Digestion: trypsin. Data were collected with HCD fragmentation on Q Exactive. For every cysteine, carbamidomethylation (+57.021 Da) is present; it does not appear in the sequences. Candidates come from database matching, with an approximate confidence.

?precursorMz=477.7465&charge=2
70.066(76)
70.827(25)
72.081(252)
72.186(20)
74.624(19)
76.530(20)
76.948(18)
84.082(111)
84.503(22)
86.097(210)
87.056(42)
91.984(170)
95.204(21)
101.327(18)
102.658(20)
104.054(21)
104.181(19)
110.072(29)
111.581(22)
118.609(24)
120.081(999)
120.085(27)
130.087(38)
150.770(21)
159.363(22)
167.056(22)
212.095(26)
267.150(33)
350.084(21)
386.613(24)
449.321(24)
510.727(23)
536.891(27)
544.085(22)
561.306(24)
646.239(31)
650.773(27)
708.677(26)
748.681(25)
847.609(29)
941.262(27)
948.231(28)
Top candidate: YMVERTR - 0.60
Observed mass: 953.478 Da
Interpreted peaks:
72.081 → Imm-V
104.054 → Imm-M
561.306 → y4